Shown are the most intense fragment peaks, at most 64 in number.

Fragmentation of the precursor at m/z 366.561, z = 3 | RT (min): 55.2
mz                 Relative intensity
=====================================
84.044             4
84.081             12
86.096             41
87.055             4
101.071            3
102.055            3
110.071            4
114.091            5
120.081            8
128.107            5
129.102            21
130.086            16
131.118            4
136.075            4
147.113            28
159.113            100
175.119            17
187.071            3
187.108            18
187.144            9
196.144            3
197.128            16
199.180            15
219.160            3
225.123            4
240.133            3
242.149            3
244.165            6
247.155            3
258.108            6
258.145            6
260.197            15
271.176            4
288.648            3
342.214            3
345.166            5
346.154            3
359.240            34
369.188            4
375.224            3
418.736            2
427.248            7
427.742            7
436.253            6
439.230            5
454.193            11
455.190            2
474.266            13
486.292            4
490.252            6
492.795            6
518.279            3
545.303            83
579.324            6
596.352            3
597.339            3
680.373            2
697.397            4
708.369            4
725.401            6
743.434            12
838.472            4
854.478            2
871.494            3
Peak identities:
mz,ion
84.044,imm(E-H2O)
84.081,imm(K-NH3)
86.096,imm(L/I)
101.071,imm(Q)
102.055,imm(E)
129.102,y1-H2O
130.086,y1-NH3
147.113,y1
199.180,a2
258.145,y2-H2O
427.248,y7-H2O^2
427.742,y7-NH3^2
436.253,y7^2
486.292,y4
492.795,y8^2
743.434,y6
854.478,y7-NH3
871.494,y7
Best match: LLQTRPLEK
Certainty: 99%
Chemical formula: C49H88N14O14; Calculated monoisotopic mass: 1096.6604 Da; Share of listed intensity explained: 30%; Cleavages seen: 5 of 8; Measured neutral mass: 1096.661 Da; Order taken from the database: T4-R5, P6-E8

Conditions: The sample: organism: Saccharomyces cerevisiae. Peptides were produced with trypsin as the protease. The technique used to fragment the peptides was HCD.